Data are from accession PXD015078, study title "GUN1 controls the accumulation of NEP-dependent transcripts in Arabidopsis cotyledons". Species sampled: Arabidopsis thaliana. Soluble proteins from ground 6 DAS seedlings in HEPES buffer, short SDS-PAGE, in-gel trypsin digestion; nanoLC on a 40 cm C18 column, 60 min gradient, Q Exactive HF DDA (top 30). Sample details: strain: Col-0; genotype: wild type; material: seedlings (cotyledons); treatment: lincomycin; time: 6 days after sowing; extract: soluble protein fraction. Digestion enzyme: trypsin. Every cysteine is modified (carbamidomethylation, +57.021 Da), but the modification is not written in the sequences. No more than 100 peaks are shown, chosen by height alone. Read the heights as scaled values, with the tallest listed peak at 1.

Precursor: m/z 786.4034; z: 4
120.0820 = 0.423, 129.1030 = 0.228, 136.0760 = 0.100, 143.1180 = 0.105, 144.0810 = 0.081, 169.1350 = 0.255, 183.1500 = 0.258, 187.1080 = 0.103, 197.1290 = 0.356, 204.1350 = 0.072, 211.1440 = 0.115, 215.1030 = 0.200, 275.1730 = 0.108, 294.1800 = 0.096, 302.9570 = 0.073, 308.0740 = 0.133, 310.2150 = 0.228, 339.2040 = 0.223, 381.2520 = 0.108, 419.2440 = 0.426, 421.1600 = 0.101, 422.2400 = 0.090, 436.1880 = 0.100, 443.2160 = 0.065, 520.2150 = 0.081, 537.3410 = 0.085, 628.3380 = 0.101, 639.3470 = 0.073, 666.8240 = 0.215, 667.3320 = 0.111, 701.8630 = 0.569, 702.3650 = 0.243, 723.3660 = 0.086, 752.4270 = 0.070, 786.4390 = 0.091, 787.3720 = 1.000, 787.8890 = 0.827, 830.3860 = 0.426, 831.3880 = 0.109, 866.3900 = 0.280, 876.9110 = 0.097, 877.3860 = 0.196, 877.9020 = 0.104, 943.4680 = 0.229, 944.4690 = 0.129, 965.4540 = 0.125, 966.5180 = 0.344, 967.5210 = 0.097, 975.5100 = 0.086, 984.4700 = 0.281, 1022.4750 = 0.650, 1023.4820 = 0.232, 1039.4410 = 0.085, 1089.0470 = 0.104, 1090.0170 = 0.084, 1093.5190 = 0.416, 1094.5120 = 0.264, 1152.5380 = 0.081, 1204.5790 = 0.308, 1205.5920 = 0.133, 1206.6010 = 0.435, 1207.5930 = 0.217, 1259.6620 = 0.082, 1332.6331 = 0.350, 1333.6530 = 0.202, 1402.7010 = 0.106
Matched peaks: 120.08 immonium F; 129.10 y1-H2O; 187.11 a2; 215.10 b2; 339.20 int. PIQ; 421.16 int. ICM(+15.99); 436.19 y3; 443.22 b4; 628.34 b6; 666.82 y13(2+); 667.33 y13(2+) M+1; 723.37 y14(2+); 830.39 y7; 831.39 y7 M+1; 876.91 y16(2+); 943.47 y8; 944.47 y8 M+1; 966.52 b9; 967.52 b9 M+1; 1089.05 y20(2+); 1204.58 y11; 1205.59 y11 M+1; 1332.63 y13
Peptide call: VDLDGKPIQPLTICM(+15.99)IGAGGFIGSHLCEK
Estimated probability: 0.90
Not ruled out: none
PTMs: oxidation on M15 | Chemical formula: C137H224N36O42S3 | Error: +5.8 ppm | Intensity explained: 31% | Bond coverage: 11 of 28 | Species: Arabidopsis thaliana | Stretches of unproven order: V1-D2, L3-D4, G5-K6, P7-Q9, P10-I13, C14-M15, G17-A18, G19-F21, G23-L26, C27-K29